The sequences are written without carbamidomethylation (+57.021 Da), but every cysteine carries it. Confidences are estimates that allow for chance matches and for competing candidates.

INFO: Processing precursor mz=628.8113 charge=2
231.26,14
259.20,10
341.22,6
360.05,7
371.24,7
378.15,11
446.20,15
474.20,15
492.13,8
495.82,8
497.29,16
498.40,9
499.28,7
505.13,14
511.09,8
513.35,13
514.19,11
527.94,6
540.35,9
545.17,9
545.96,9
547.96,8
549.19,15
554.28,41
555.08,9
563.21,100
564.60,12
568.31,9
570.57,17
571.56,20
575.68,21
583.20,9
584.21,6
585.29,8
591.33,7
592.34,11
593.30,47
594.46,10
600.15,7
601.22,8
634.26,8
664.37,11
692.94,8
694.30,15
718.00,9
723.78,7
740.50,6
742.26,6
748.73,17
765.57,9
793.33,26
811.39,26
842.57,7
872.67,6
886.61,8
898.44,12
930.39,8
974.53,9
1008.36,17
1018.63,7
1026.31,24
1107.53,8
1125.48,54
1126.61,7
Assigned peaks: 563.21 is b5 | 1125.48 is b10 | 593.30 is y5 | 793.33 is b7-18 | 811.39 is b7 | 1026.31 is b9 | 1008.36 is b9-18 | 474.20 is b4-18 | 694.30 is y6 | 446.20 is y4 | 231.26 is y2 | 898.44 is b8 | 378.15 is b3 | 664.37 is b6 | 594.46 is y5 isotope | 545.17 is b5-18 | 492.13 is b4 | 1107.53 is b10-18 | 1126.61 is b10 isotope | 360.05 is b3-18 | 341.22 is y3-18
Putative IDs:
#1 [Acetyl]-SFTNATFSQVL (99%)
Modifications: acetylation on the N-terminus
Calculated mass: 1255.6085 Da
Intensity explained: 50%
Protein: mRNA decapping complex subunit 2 (dcp2, O13828)
Location: 2-12
Protein's organism: Schizosaccharomyces pombe
Precursor neutral mass: 1255.608 Da
Residues whose order the peaks leave open: S1-T3

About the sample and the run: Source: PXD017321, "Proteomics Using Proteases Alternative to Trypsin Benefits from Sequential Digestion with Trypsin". Sampled organism(s): Schizosaccharomyces pombe OY26. Mass spectrometer LTQ Orbitrap Elite, fragmentation CID. Expect fragment mass errors of up to 0.5 m/z.